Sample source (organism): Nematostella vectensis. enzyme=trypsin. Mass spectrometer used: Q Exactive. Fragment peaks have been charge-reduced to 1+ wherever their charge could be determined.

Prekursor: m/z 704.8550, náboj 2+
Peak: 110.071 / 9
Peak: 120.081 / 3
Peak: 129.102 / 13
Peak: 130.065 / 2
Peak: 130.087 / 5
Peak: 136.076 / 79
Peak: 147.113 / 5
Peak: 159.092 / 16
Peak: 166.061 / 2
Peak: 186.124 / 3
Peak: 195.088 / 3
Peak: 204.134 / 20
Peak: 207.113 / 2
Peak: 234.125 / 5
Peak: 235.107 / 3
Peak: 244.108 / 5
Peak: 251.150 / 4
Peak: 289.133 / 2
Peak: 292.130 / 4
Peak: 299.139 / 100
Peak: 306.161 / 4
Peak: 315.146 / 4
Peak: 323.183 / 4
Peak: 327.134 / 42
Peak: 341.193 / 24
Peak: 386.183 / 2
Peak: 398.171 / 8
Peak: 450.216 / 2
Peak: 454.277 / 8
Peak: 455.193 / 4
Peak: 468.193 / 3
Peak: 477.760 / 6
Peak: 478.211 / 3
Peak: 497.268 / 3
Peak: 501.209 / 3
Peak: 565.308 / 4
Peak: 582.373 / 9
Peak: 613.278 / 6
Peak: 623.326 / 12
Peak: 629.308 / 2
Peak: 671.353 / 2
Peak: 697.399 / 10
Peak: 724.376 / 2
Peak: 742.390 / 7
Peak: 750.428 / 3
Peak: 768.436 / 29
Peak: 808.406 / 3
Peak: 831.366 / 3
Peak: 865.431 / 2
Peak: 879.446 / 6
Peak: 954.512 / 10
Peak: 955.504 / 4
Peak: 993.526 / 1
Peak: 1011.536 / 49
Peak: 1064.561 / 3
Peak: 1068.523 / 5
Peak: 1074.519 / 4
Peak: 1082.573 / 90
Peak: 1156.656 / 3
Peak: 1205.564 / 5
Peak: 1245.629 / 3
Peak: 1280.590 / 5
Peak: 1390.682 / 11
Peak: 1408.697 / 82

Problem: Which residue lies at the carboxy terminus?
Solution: It is lysine (K).

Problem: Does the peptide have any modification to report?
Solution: Modifications to report: none.

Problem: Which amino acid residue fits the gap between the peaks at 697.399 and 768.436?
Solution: The observed gap, 71.037, agrees with the residue mass of alanine (A), 71.037.

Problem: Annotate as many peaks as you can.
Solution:
ion	m/z
y1	147.11
y2	204.13
y3	341.19
y4	454.28
y5	582.37
y6	697.40
y7	768.44
y8	954.51
y8 2+	477.76
y9	1011.54
y10	1082.57
y11	1245.63
y11 2+	623.33
b2	327.13
b3	398.17
b4	455.19
b9	1068.52
b10	1205.56
y1-H2O	129.10
y1-NH3	130.09
y2-H2O	186.12
y3-H2O	323.18
y7-H2O	750.43
y9-H2O	993.53
y9-H2O 2+	497.27
y10-H2O	1064.56
a2	299.14
p	1408.70
internal HG	195.09
internal YA-CO	207.11
internal YA	235.11
internal GW	244.11
internal IH	251.15
internal YAG	292.13
internal AGW	315.15
internal AGWA	386.18
internal YAGW	478.21
imm H	110.07
imm Y	136.08
imm W	159.09

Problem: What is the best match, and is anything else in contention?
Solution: YYAGWADKIHGK
Match confidence: very strong

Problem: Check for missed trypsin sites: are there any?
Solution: The chain stayed uncut after K8, which makes 1.

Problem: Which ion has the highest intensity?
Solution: The annotation at m/z 299.139 is a2, which stands for the first 2 residues (YY), charge 1+, minus CO.

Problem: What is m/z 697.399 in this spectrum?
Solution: m/z 697.399 = y6; the last 6 residues (DKIHGK), charge 1+.